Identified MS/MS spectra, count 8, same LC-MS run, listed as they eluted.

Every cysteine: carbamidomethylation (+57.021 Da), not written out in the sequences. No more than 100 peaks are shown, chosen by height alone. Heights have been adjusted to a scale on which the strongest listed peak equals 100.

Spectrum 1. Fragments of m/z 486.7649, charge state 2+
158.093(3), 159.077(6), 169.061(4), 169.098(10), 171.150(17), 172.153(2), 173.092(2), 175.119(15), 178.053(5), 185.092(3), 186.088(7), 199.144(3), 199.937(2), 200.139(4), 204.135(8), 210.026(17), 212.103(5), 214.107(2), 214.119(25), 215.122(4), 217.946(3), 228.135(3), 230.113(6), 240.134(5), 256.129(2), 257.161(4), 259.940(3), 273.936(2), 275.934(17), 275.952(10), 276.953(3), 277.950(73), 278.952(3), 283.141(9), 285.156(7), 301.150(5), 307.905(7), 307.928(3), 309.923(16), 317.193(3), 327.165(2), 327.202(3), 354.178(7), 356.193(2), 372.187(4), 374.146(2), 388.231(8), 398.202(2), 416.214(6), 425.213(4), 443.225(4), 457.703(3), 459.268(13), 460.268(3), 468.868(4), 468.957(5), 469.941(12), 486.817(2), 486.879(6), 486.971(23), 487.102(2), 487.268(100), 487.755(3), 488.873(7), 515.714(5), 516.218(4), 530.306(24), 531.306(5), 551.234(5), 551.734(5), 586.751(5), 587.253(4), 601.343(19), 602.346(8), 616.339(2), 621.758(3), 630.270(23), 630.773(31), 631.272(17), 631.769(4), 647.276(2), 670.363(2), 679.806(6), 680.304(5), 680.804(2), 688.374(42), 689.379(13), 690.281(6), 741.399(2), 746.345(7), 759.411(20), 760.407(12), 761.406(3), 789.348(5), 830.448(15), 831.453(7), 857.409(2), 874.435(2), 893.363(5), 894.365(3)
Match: AAAASAAAAAAR 0.99
PTMs: none
Chemical formula: C39H69N15O14
Explained intensity: 31%
Protein match: Cytochrome P450 (CHLRE_08g384000v5, A0A2K3DI95)
Protein positions: 422-433
Ion assignments:
688.37  y8
214.12  b3
530.31  y6
759.41  y9
601.34  y7
830.45  y10
175.12  y1
689.38  y8 M+1
459.27  y5
602.35  y7 M+1
388.23  y4
285.16  b4
831.45  y10 M+1
354.18  b5-H2O
230.11  int(AAS)
301.15  int(AAAS)
531.31  y6 M+1
212.10  int(AAS-H2O)
372.19  b5
215.12  b3 M+1
257.16  a4
443.23  b6
425.21  b6-H2O
460.27  y5 M+1
158.09  y1-NH3
317.19  y3
741.40  y9-H2O
670.36  y8-H2O

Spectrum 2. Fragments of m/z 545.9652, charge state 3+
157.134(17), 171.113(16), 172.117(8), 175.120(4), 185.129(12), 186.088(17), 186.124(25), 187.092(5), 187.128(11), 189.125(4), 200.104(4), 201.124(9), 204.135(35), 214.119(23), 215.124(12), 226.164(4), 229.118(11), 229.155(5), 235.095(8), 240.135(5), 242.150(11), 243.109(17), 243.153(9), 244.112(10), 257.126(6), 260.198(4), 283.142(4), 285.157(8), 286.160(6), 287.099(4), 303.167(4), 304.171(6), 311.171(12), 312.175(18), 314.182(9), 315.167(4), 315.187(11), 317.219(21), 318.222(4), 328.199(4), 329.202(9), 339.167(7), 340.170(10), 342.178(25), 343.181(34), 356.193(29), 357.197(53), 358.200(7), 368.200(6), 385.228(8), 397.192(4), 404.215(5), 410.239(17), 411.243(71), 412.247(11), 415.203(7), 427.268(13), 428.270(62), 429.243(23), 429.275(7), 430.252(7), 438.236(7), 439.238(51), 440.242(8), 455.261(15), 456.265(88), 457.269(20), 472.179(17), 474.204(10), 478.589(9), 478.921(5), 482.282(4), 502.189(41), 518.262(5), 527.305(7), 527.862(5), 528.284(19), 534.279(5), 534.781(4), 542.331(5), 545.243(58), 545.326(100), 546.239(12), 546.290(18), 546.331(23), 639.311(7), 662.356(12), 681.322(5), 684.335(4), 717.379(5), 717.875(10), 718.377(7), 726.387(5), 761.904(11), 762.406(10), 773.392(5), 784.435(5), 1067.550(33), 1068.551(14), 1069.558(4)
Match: IAQGAKPGEGGQLPGQK 0.90
PTMs: none
Chemical formula: C70H118N22O23
Explained intensity: 13%
Ion assignments:
1067.55  y11
429.24  y4
157.13  a2
1068.55  y11 M+1
185.13  b2
662.36  y14++
761.90  y16++
717.88  y15-NH3++
762.41  y16++ M+1
314.18  y3-H2O
718.38  y15-NH3++ M+1
726.39  y15++
717.38  y15-H2O++
784.44  y8
542.33  y5
534.28  y11++
315.17  y3-NH3
534.78  y11++ M+1
1069.56  y11 M+2

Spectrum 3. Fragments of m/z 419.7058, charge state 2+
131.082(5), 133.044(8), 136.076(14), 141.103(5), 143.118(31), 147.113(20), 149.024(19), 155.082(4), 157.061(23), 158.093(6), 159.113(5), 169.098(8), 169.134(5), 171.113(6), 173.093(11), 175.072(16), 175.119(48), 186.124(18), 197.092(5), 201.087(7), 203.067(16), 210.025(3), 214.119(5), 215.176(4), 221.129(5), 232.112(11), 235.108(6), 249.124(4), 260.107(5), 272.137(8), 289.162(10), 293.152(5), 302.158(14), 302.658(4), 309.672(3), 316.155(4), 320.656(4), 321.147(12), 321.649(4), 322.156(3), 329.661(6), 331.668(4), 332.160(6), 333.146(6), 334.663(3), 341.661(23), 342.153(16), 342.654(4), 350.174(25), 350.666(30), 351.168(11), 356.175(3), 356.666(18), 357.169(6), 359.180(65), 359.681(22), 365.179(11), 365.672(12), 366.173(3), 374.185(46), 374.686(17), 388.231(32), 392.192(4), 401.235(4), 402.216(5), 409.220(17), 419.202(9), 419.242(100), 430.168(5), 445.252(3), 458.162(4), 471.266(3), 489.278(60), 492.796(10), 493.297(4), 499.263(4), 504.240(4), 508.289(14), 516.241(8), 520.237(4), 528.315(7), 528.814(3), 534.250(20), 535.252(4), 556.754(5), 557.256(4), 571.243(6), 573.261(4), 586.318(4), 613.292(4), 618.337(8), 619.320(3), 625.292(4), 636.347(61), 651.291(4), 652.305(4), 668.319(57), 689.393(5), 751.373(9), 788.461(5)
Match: SDFTVNR 0.99
PTMs: none
Chemical formula: C35H55N11O13
Explained intensity: 23%
Protein match: 3-beta hydroxysteroid dehydrogenase/isomerase domain-containing protein (CHLRE_12g518650v5, A8J664)
Protein positions: 330-336
Ion assignments:
636.35  y5
489.28  y4
175.12  y1
388.23  y3
175.07  a2
203.07  b2
289.16  y2
751.37  y6
272.14  y2-NH3
618.34  y5-H2O
158.09  y1-NH3
619.32  y5-NH3
309.67  y5-H2O++
471.27  y4-H2O

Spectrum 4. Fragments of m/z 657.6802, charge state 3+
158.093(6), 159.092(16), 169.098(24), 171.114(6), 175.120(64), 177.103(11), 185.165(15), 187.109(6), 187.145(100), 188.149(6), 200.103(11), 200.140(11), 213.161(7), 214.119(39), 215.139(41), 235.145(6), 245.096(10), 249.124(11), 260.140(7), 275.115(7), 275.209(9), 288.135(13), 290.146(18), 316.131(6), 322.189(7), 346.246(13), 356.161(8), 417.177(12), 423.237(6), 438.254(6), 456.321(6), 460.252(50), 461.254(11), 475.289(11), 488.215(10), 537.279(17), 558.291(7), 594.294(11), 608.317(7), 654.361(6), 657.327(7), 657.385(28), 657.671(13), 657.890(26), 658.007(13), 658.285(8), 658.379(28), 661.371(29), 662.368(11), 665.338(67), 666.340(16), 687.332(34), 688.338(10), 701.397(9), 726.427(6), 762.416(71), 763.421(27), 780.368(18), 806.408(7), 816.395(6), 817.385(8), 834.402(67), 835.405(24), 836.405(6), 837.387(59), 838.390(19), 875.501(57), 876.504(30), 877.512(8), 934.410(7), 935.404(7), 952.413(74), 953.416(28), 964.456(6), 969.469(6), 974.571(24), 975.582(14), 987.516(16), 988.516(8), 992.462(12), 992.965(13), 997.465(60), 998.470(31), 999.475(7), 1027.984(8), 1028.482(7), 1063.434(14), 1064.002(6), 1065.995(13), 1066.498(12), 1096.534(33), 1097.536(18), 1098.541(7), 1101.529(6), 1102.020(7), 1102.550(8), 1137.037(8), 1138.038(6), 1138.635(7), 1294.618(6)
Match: KAQTEEFYVITWEAKK 0.99
PTMs: none
Chemical formula: C92H139N21O27
Explained intensity: 37%
Protein match: Photosystem I reaction center subunit II, chloroplastic (psaD, Q39615)
Protein positions: 77-92
Ion assignments:
762.42  y6
834.40  b7
997.47  b8
875.50  y7
687.33  b6
1096.53  b9
998.47  b8 M+1
876.50  y7 M+1
661.37  y5
763.42  y6 M+1
974.57  y8
835.41  b7 M+1
1097.54  b9 M+1
159.09  Imm-W
975.58  y8 M+1
346.25  y3
417.18  int(TWE)
475.29  y4
200.14  b2
662.37  y5 M+1
488.22  int(TWEA)
688.34  b6 M+1
275.21  y2
877.51  y7 M+2
558.29  b5
999.48  b8 M+2
806.41  a7
1098.54  b9 M+2
969.47  a8
438.25  y7++
836.41  b7 M+2
816.40  b7-H2O

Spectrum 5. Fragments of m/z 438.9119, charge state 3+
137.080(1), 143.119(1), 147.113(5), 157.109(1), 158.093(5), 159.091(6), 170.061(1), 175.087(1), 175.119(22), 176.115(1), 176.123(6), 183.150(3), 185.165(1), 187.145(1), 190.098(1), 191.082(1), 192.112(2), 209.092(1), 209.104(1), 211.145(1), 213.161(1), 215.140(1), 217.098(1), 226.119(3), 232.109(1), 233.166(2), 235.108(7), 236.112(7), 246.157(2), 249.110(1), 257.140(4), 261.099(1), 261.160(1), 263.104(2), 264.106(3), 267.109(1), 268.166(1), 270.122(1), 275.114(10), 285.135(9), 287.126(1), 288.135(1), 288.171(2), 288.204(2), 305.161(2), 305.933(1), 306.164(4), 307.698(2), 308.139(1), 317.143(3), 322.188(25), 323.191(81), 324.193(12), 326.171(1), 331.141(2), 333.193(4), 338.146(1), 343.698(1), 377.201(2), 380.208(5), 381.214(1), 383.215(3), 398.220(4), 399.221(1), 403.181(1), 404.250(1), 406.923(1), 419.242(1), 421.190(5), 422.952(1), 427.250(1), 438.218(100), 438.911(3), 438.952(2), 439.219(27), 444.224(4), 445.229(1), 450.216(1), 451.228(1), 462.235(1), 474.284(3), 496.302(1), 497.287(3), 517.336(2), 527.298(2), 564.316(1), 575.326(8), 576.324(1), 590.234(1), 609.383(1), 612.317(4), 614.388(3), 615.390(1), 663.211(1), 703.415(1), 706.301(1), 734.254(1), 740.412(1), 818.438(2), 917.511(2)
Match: HFLVDKLEWK 0.99
PTMs: none
Chemical formula: C64H95N15O15
Explained intensity: 16%
Ion assignments:
285.14  b2
575.33  y4
159.09  Imm-W
380.21  b3-H2O
147.11  y1
333.19  y2
257.14  a2
398.22  b3
444.22  y3-H2O
612.32  b5
438.91  p+++
497.29  b4
917.51  y7
818.44  y6
576.32  y4 M+1
462.24  y3
381.21  b3-H2O M+1
703.42  y5
427.25  b7++
399.22  b3 M+1
445.23  y3-H2O M+1
740.41  b6
343.70  y5-NH3++

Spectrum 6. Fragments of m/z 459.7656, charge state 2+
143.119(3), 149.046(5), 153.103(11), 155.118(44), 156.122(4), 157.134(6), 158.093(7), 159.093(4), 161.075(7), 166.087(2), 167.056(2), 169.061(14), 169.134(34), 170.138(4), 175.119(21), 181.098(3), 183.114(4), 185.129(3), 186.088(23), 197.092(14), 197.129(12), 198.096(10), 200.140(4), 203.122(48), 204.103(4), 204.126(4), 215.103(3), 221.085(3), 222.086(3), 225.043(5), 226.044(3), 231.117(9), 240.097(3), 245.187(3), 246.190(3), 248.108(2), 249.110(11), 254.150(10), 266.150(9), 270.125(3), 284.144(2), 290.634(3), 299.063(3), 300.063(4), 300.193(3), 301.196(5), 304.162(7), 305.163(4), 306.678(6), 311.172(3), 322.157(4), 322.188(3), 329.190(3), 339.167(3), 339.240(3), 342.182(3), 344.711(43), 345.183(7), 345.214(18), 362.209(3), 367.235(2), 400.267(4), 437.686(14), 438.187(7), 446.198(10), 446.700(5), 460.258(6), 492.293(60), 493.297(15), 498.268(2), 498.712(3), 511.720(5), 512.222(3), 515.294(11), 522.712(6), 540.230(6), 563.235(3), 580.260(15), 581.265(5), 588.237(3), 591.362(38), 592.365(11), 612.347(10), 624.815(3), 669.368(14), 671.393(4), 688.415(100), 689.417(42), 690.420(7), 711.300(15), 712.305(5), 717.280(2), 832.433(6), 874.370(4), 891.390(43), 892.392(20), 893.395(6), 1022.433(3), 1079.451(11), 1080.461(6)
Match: VMPVGLFR 0.99
PTMs: none
Chemical formula: C43H71N11O9S
Explained intensity: 43%
Protein match: Uncharacterized protein (CHLRE_16g678000v5, A0A2K3CV95)
Protein positions: 282-289
Ion assignments:
688.42  y6
492.29  y4
203.12  a2
344.71  y6++
689.42  y6 M+1
591.36  y5
175.12  y1
345.21  y6++ M+1
493.30  y4 M+1
592.37  y5 M+1
254.15  int(PVG)
231.12  b2
158.09  y1-NH3
690.42  y6 M+2
671.39  y6-NH3
204.13  a2 M+1
322.19  y2
367.24  int(PVGL)

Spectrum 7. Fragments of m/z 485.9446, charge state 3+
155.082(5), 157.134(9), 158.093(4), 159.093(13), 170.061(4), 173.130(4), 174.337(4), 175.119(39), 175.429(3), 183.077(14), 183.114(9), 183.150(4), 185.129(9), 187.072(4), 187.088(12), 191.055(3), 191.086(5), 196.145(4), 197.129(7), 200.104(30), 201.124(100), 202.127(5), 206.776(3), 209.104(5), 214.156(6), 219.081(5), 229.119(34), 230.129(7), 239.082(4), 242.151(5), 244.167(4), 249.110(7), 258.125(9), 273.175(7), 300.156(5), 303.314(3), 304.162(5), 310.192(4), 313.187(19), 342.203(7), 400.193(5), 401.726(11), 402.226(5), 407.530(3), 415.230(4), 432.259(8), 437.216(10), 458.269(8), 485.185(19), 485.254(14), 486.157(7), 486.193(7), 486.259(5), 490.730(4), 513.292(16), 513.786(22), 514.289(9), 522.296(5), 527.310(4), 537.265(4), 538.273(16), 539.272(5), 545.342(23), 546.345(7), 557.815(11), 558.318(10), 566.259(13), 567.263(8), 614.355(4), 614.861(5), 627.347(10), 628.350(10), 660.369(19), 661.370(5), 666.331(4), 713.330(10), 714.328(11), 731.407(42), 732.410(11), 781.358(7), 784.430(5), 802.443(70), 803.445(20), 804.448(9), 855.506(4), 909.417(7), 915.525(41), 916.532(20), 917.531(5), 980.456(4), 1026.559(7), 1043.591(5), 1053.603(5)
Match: DLLAQLAADIKER 0.99
PTMs: none
Chemical formula: C63H110N18O21
Explained intensity: 68%
Protein match: Plastid lipid-associated protein/fibrillin conserved domain-containing protein (CHLRE_07g325736v5, A0A2K3DJF7)
Protein positions: 430-442
Ion assignments:
201.12  a2
802.44  y7
731.41  y6
915.53  y8
175.12  y1
229.12  b2
200.10  int(AQ)
545.34  y4
513.79  y9-NH3++
803.45  y7 M+1
916.53  y8 M+1
313.19  int(LAQ)
660.37  y5
513.29  y9-H2O++
732.41  y6 M+1
557.82  y10++
401.73  y7++
558.32  y10++ M+1
157.13  int(LA-CO)
185.13  int(LA)
514.29  y9-NH3++ M+1
804.45  y7 M+2
458.27  y8++
432.26  y3
1026.56  y9-NH3
342.20  b3
273.18  y4++
546.35  y4 M+1
214.16  int(QL-CO)
300.16  int(ADI)
522.30  y9++
402.23  y7++ M+1
661.37  y5 M+1
917.53  y8 M+2
304.16  y2
1043.59  y9
202.13  a2 M+1
486.26  int(DIKE)
614.86  y11++ M+1
242.15  int(QL)
784.43  y7-H2O
158.09  y1-NH3
614.36  y11++
187.07  int(AD)
415.23  y3-NH3
Further peaks fit a co-eluting peptide: KAQLGEIFEFDR, 3+, precursor 484.92. Ions: y3 437.22, y4 566.26, b6 627.35, y5 713.33

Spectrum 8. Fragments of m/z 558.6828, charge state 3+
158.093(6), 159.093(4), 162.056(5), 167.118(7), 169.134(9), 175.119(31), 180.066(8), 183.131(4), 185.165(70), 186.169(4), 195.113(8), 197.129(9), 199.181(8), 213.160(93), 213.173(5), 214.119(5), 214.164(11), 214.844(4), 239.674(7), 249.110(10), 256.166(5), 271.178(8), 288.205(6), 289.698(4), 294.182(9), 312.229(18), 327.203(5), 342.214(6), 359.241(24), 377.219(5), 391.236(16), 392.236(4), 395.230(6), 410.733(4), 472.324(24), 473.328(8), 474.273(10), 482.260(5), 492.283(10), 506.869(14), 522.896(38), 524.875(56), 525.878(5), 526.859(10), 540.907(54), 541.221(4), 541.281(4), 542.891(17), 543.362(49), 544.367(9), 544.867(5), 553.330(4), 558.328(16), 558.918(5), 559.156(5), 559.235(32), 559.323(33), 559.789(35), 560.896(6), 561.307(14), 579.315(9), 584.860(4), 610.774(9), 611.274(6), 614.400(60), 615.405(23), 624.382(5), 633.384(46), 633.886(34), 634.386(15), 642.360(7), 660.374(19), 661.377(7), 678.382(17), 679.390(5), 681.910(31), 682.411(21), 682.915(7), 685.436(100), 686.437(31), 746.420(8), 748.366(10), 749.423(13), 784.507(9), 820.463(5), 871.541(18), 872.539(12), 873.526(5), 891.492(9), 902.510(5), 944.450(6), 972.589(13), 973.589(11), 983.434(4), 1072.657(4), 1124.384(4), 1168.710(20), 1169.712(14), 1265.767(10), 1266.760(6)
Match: VLVPPPVTSVAAALALR 0.99
PTMs: none
Chemical formula: C78H136N20O20
Explained intensity: 62%
Protein match: FAS1 domain-containing protein (CHLRE_12g492700v5, A0A2K3D1W1)
Protein positions: 329-345
Ion assignments:
685.44  y7
213.16  b2
185.17  a2
614.40  y6
543.36  y5
633.38  y13++
633.89  y13++ M+1
681.91  y14++
686.44  y7 M+1
175.12  y1
359.24  y3
472.32  y4
615.41  y6 M+1
682.41  y14++ M+1
1168.71  y12
871.54  y9
312.23  b3
391.24  int(VPPP)
634.39  y13++ M+2
1169.71  y12 M+1
972.59  y10
872.54  y9 M+1
973.59  y10 M+1
214.16  b2 M+1
1265.77  y13
492.28  int(PPPVT)
197.13  int(VP)
544.37  y5 M+1
169.13  int(VP-CO)
579.32  int(PPPVTS)
784.51  y8
294.18  int(VPP)
271.18  y2-NH3
473.33  y4 M+1
195.11  int(PP)
682.92  y14++ M+2
167.12  int(PP-CO)
158.09  y1-NH3
1266.76  y13 M+1
288.21  y2
395.23  int(PPVT)
342.21  y3-NH3
482.26  int(PPVTS)
624.38  y13-H2O++
256.17  int(AAL)
327.20  int(AAAL)
214.12  int(AAA)
584.86  y12++
186.17  a2 M+1
392.24  int(VPPP) M+1

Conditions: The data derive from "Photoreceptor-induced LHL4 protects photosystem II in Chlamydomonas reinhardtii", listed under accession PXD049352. Taxon: Chlamydomonas reinhardtii. The study examines how the LHC-like protein LHL4, induced by UV-B and blue light photoreceptor signalling in Chlamydomonas reinhardtii, protects photosystem II under light stress. Crosslinking mass spectrometry was applied to LHL4-containing blue native gel bands from thylakoids to map its interaction with monomeric photosystem II core complexes. The protease here was trypsin. Data were collected on Orbitrap Exploris 480.